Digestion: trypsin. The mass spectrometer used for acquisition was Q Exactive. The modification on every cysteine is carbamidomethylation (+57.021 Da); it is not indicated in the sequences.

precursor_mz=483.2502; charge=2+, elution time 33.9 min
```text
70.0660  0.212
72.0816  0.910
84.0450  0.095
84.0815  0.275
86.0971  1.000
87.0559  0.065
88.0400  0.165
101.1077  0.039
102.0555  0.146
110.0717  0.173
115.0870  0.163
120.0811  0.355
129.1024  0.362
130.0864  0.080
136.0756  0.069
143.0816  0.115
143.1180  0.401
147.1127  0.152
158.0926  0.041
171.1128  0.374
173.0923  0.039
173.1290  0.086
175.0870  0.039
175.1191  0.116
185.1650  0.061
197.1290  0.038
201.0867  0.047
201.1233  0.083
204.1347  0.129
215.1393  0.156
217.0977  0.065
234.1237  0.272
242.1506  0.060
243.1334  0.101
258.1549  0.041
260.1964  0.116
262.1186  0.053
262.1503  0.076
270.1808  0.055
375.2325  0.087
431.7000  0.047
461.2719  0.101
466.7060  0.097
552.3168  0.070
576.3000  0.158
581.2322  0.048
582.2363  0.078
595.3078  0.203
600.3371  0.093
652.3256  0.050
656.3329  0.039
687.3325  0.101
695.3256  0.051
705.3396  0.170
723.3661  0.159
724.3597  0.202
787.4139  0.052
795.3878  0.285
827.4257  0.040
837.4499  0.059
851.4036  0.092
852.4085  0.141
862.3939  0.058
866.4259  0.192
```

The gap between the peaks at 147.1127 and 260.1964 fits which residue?
A gap of 113.0837 fits leucine or isoleucine (L/I), residue mass 113.0841.

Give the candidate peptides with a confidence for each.
1. VAAEGYDLK [0.98]

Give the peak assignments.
{"imm. L/I": 86.0971, "imm. V": 72.0816, "a2": 143.1180, "b2": 171.1128, "y1-H2O": 129.1024, "y7": 795.3878, "imm. K-NH3": 84.0815, "y5": 595.3078, "y8": 866.4259, "imm. D": 88.0400, "internal AA-CO": 115.0870, "y1": 147.1127, "imm. E": 102.0555, "y2": 260.1964, "internal AA": 143.0816, "imm. E-H2O": 84.0450, "y1-NH3": 130.0864, "imm. Y": 136.0756, "b3": 242.1506, "internal AE": 201.0867, "imm. K": 101.1077, "internal AE-CO": 173.0923}

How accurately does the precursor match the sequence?
Calc. m/z 483.2506, error -0.7 ppm.

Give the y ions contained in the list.
y1, y2, y5, y7 and y8.